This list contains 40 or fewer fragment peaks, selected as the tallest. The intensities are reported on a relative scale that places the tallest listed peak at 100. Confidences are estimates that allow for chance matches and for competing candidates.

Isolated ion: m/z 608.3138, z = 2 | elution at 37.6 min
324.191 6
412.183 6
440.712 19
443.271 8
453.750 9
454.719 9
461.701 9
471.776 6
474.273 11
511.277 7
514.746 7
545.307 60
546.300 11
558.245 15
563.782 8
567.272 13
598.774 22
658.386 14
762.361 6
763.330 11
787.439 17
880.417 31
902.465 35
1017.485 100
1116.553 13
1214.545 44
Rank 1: VVDDEIAAAGQK, 0.99
PTMs: none
Formula: C51H86N14O20
Calculated monoisotopic mass: 1214.6143 Da
Precursor mass error: -1.0 ppm
Backbone bonds with an ion: 7 of 11
Peak annotations: 474.27 [y5], 545.31 [y6], 558.25 [b5], 658.39 [y7], 787.44 [y8], 902.47 [y9], 1017.49 [y10], 1116.55 [y11]

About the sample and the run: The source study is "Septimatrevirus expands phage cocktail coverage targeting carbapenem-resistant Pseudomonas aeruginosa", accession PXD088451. Protein digestion was performed with trypsin. MS instrument: timsTOF HT.